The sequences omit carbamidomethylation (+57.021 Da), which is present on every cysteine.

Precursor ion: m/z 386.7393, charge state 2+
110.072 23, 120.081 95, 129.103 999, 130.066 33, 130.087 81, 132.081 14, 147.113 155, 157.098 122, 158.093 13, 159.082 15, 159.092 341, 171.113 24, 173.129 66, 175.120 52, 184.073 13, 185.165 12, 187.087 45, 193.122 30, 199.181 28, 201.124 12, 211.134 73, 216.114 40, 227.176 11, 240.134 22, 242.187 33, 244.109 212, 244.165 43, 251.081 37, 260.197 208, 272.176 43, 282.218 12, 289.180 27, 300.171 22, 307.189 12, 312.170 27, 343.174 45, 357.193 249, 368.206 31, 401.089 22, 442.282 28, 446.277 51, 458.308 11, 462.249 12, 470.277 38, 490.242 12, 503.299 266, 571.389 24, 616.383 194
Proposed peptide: GVIGWLK
Conf.: 99%
Other candidates: nothing close
Formula: C38H61N9O8; Calculated mass: 771.4643 Da; Explained intensity: 77%; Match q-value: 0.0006; Protein: Leucine--tRNA ligase, cytoplasmic (leu-6, P10857); Protein positions: 603-609; Taxon: Neurospora crassa; Measured neutral mass: 771.464 Da; Residues whose order the peaks leave open: G1-V2
What each peak is: 129.103 a(2), 130.087 y(1)-NH3, 147.113 y(1), 157.098 b(2), 159.092 Imm-W, 171.113 int IG, 216.114 int GW-CO, 242.187 a(3), 244.109 int GW, 260.197 y(2), 272.176 int WL-CO, 300.171 int WL, 357.193 int IGW, 446.277 y(3), 470.277 int IGWL, 503.299 y(4), 616.383 y(5)

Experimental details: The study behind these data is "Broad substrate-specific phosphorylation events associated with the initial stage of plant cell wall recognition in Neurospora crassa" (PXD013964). The sample material stems from Neurospora crassa. Digestion protease: trypsin. Measurements were performed with Q Exactive as the instrument.